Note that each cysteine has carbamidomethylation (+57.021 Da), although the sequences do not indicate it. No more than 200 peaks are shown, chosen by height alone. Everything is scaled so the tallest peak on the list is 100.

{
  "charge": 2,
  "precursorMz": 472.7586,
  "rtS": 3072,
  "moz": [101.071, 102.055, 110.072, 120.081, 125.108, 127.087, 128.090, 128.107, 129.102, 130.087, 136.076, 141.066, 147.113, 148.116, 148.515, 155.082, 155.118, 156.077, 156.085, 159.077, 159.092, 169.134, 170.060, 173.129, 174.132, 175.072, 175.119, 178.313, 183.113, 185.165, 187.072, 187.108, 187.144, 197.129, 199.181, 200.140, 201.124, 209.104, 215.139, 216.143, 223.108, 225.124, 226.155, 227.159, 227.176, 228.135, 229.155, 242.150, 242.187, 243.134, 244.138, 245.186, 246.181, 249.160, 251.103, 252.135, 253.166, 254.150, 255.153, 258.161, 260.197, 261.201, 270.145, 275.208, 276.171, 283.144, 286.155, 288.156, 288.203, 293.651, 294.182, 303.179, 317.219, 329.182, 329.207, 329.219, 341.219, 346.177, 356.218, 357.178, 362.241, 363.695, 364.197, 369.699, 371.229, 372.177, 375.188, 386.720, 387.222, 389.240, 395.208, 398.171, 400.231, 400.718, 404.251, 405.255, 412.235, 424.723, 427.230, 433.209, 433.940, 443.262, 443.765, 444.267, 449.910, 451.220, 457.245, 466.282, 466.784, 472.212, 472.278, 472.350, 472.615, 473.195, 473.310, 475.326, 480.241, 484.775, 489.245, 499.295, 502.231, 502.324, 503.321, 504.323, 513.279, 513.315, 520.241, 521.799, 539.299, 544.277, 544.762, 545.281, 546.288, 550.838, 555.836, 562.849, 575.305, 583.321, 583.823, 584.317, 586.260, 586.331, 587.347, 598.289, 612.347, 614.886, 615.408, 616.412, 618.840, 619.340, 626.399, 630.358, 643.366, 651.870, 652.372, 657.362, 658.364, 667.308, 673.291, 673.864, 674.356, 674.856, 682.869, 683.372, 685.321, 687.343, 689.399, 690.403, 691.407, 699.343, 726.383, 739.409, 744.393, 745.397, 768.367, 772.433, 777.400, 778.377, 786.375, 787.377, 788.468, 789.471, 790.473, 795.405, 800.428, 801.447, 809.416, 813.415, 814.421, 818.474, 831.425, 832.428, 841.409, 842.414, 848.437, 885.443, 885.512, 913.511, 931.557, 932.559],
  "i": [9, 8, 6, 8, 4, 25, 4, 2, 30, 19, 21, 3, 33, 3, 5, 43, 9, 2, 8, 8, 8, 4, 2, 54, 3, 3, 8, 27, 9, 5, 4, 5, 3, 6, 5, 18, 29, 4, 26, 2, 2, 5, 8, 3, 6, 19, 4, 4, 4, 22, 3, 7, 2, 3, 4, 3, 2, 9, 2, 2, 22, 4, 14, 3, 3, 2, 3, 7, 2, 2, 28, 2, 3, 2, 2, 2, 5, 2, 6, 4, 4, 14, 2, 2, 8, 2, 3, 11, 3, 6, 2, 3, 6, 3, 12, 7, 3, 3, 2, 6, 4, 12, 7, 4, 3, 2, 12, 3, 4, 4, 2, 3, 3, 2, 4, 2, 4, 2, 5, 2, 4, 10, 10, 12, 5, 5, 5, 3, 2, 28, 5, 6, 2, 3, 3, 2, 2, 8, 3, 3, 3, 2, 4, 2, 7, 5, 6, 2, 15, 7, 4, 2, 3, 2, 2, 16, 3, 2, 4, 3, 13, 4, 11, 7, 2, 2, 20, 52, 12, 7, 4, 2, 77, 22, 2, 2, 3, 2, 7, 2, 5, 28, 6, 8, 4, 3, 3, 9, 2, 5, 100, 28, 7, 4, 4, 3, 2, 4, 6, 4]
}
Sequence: LSSLSYFK
Probability: 99%
Modified residues: none
Chemical formula: C45H69N9O13
Precursor error: +1.2 ppm
Share of listed intensity explained: 37%
Protein: Aminopeptidase N (ANPEP, P15144)
Position in protein: 699-706
Taxon: Homo sapiens
Observed mass: 943.503 Da
Residues whose order the peaks leave open: none
Labelled peaks: 831.425 [y7], 744.393 [y6], 173.129 [a2], 147.113 [y1], 129.102 [y1-H2O], 201.124 [b2], 294.182 [y2], 832.428 [y7 isotope], 544.277 [y4], 745.397 [y6 isotope], 136.076 [imm(Y)], 130.087 [y1-NH3], 657.362 [y5], 363.695 [y6-H2O 2+], 270.145 [b3-H2O], 457.245 [y3], 183.113 [b2-H2O], 813.415 [y7-H2O], 120.081 [imm(F)], 288.156 [b3], 545.281 [y4 isotope], 726.383 [y6-H2O], 658.364 [y5 isotope], 174.132 [a2 isotope], 276.171 [y2-H2O], 148.116 [y1 isotope], 398.171 [int. SYF], 375.188 [int. SSLS], 546.288 [y4 2nd isotope], 329.182 [y5 2+], 364.197 [y6-H2O 2+ isotope], 451.220 [int. SLSY], 814.421 [y7-H2O isotope]

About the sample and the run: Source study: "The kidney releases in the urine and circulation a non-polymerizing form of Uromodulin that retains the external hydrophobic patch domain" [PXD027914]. Sampled organism(s): Homo sapiens. Experimental condition: method: Orbitrap Fusion Lumos, trypsin digest, EThcD. Digestion was done with trypsin. Peptide fragmentation: HCD.